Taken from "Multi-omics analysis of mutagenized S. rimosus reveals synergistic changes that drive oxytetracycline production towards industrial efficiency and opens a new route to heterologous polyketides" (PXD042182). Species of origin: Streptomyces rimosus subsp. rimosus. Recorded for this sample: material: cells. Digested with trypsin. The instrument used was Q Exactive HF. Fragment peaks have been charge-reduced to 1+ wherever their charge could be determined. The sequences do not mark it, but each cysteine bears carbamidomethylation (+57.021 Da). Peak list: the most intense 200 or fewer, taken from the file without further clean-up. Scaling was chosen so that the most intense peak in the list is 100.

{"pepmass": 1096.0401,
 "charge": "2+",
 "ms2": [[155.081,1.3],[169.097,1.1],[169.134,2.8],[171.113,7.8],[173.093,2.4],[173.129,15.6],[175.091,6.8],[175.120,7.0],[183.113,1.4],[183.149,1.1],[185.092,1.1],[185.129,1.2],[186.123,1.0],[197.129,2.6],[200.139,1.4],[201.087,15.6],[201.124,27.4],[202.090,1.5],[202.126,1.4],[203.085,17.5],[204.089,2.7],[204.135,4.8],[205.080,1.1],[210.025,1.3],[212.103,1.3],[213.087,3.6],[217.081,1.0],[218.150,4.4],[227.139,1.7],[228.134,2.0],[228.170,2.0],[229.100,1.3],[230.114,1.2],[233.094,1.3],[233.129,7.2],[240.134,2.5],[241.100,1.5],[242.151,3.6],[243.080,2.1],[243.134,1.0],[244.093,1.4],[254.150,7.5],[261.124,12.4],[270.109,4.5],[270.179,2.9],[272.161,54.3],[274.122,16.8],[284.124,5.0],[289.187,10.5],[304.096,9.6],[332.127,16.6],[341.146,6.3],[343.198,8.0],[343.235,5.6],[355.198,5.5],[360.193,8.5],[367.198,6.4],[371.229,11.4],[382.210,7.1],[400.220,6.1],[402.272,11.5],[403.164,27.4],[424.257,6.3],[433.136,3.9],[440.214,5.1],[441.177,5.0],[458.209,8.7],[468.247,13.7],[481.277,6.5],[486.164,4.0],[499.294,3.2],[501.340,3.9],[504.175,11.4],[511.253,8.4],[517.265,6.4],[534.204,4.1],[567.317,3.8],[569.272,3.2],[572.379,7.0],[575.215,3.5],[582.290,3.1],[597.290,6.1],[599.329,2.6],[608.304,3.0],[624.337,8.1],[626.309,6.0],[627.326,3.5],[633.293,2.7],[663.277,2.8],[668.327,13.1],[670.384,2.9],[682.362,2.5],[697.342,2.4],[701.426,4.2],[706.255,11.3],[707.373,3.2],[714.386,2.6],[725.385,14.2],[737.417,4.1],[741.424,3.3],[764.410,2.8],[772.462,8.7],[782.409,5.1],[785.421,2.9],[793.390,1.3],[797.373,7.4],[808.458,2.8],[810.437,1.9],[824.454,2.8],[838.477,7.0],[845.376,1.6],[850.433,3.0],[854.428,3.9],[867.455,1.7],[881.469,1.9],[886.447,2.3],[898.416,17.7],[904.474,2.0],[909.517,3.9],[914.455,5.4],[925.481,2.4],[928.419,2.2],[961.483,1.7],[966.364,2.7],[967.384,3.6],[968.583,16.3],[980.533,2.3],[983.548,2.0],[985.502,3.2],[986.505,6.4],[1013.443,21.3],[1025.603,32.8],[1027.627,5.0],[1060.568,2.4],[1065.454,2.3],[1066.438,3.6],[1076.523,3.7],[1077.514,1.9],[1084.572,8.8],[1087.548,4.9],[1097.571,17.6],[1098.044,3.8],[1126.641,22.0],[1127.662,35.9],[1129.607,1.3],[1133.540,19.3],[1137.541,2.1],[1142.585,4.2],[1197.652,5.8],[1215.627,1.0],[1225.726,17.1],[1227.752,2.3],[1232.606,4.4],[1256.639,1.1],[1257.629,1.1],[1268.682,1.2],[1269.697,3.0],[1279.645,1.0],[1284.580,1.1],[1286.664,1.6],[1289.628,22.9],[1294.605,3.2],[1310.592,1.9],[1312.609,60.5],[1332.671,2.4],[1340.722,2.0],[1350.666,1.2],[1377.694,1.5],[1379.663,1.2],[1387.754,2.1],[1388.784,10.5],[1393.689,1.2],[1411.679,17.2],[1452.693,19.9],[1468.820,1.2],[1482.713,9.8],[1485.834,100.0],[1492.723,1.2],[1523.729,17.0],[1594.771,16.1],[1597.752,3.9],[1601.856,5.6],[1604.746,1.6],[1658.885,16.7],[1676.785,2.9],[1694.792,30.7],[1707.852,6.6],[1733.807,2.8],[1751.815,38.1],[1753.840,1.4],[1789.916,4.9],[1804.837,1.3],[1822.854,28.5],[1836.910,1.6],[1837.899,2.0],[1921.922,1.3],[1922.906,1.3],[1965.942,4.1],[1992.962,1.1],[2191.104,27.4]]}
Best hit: AMAEMGDPYVTGPVAEAVIAAK
Conf.: 0.99
Not ruled out: none
Calculated monoisotopic mass: 2190.0701 Da
Explained intensity: 34%
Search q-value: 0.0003
From protein: EF hand (SRIMR7_05225, A0ABY3YUA1)
Organism: Streptomyces rimosus
Peak labels: 218.15 [y2], 289.19 [y3], 402.27 [y4], 501.34 [y5], 572.38 [y6], 701.43 [y7], 772.46 [y8], 968.58 [y10], 1025.60 [y11], 1126.64 [y12], 1225.73 [y13], 1388.78 [y14], 1485.83 [y15], 203.09 [b2], 274.12 [b3], 403.16 [b4], 534.20 [b5], 706.26 [b7], 966.36 [b9], 200.14 [y2-H2O], 201.12 [y2-NH3], 272.16 [y3-NH3], 1468.82 [y15-NH3], 886.45 [y18-NH3^2], 175.09 [a2], 254.15 [int GPV], 270.11 [int GDP], 304.10 [int MGD], 332.13 [int MAE], 355.20 [int VTGP], 360.19 [int PYV], 468.25 [int PVAEA], 567.32 [int PVAEAV], 202.13 [y2-NH3 M+1], 204.09 [b2 M+1]